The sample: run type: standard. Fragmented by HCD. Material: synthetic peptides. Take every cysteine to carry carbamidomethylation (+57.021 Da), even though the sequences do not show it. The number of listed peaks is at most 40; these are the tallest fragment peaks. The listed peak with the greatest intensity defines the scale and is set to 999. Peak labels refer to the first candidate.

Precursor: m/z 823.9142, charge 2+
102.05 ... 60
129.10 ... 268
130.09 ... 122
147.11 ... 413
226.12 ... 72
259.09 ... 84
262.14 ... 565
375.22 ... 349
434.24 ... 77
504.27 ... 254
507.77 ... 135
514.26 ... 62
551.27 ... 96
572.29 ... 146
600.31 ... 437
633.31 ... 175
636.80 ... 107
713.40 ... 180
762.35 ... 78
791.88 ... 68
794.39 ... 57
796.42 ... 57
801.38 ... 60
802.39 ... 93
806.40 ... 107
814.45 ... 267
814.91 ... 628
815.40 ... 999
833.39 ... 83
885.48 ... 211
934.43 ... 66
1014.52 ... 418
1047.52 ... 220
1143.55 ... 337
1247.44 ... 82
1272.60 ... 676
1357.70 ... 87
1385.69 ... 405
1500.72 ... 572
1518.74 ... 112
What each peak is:
precursor-NH3++	815.40
b12	1272.60
precursor-H2O++	814.91
b14	1500.72
y2	262.14
b6	600.31
b10	1014.52
y1	147.11
b13	1385.69
y3	375.22
b11	1143.55
y1-H2O	129.10
b8	814.45
y4	504.27
y9	1047.52
b9	885.48
b7	713.40
y5	633.31
b11++	572.29
b10++	507.77
y1-NH3	130.09
b12++	636.80
a13	1357.70
internal EE	259.09
y7	833.39
y6	762.35
b9-H2O++	434.24
y8	934.43
immonium E	102.05
Rank 1: RAISGDLTAEEELDK
Assignment confidence: 99%
Mods: none; Mass error: -1.2 ppm; Cleavages seen: 9 of 14